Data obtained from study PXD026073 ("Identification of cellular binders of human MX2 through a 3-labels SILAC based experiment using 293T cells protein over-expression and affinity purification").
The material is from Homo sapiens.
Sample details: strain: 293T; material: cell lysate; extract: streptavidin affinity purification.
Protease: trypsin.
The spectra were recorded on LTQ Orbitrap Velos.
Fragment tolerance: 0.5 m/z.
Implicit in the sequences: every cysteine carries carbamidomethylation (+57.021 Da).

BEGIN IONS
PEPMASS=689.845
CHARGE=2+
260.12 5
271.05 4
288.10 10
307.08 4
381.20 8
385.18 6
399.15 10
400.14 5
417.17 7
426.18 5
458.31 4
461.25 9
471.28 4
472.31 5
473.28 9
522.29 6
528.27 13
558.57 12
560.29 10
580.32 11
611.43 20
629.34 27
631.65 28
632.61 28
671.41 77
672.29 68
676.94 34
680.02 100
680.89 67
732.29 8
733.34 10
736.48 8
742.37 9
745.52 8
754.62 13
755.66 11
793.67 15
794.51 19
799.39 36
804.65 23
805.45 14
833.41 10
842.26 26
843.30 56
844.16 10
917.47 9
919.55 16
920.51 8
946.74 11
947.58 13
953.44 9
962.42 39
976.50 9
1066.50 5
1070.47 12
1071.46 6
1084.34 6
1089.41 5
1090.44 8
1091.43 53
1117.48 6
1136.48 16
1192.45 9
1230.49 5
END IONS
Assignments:
a2: 260.12
b2-NH3: 271.05
b2: 288.10
y3: 381.20
b3-H2O: 399.15
b3: 417.17
y4: 528.27
b4: 580.32
y5: 629.34
b6-H2O: 732.29
y6: 742.37
y7: 799.39
b7-H2O: 833.41
y8: 962.42
y9: 1091.43
y10: 1192.45
Best match: WTEYGLTFTEK(+4.03)
Confidence in the match: very high, 99%
PTMs: a SILAC label on K11
Calculated mass: 1377.6754 Da
Share of listed intensity explained: 23%
Source protein: Non-selective voltage-gated ion channel VDAC1 (VDAC1, P21796)
Taxon: Homo sapiens
Measured neutral mass: 1377.675 Da